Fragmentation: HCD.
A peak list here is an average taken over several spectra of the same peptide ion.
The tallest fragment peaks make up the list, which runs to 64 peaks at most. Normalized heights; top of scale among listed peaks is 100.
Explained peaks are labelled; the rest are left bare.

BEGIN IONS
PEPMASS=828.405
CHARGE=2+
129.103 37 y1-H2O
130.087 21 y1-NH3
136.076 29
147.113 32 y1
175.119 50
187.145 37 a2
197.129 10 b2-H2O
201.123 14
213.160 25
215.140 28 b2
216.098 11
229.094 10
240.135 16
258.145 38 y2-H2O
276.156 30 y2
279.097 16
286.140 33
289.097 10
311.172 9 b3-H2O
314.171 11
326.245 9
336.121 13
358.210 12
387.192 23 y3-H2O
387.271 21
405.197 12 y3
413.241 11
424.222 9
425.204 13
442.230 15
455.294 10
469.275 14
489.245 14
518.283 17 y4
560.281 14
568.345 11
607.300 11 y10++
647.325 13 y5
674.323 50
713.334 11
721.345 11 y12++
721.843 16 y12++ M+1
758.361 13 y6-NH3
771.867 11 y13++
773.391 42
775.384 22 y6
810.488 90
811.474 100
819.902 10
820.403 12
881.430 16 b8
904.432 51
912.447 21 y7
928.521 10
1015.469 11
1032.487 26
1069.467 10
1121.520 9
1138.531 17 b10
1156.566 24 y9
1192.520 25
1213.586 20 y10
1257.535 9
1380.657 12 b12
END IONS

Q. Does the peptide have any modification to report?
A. No.

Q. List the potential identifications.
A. LTNNGPFHQELEEK - 99%

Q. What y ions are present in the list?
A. y1, y2, y3, y4, y5, y6, y7, y9, y10, y12 and y13.

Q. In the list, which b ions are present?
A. b2, b8, b10 and b12.